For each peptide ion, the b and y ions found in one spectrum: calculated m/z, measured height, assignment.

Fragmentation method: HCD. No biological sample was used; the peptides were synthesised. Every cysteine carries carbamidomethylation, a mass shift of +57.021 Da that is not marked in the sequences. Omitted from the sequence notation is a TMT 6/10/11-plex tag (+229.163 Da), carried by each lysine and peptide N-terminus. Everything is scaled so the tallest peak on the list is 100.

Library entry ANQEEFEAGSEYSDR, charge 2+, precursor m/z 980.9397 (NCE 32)
175.119 (100) = y1
290.146 (4) = y2
301.207 (41) = b1
377.178 (8) = y3
415.250 (27) = b2
540.241 (41) = y4
543.309 (25) = b3
669.284 (7) = y5
672.351 (39) = b4
756.316 (8) = y6
801.394 (53) = b5
813.337 (20) = y7
884.374 (54) = y8
948.462 (30) = b6
1013.417 (18) = y9
1077.505 (55) = b7
1148.542 (23) = b8
1160.485 (34) = y10
1205.564 (13) = b9
1289.528 (30) = y11
1292.596 (9) = b10
1418.571 (21) = y12
1421.638 (23) = b11
1546.629 (11) = y13
1584.702 (8) = b12
1660.672 (27) = y14
1786.760 (35) = b14

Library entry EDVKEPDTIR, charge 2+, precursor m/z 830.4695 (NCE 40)
175.119 (65) = y1
288.203 (10) = y2
359.213 (17) = b1
389.251 (100) = y3
474.240 (58) = b2
504.278 (2) = y4
530.308 (12) = b5^2+
573.308 (14) = b3
593.853 (21) = y8^2+
601.330 (60) = y5
636.348 (27) = b7^2+
651.367 (4) = y9^2+
686.872 (5) = b8^2+
730.373 (7) = y6
743.414 (3) = b9^2+
930.566 (12) = b4
1059.609 (11) = b5
1087.631 (3) = y7
1186.699 (10) = y8
1271.688 (10) = b7
1301.726 (3) = y9

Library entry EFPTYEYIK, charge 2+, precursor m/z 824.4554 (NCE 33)
359.213 (100) = b1
376.276 (60) = y1
489.360 (26) = y2
506.281 (84) = b2
571.818 (5) = y7^2+
603.334 (5) = b3
645.353 (7) = y8^2+
652.423 (32) = y3
704.382 (10) = b4
781.466 (17) = y4
867.445 (10) = b5
944.529 (11) = y5
996.488 (20) = b6
1045.577 (8) = y6
1142.630 (52) = y7
1159.551 (14) = b7
1272.635 (10) = b8
1289.698 (18) = y8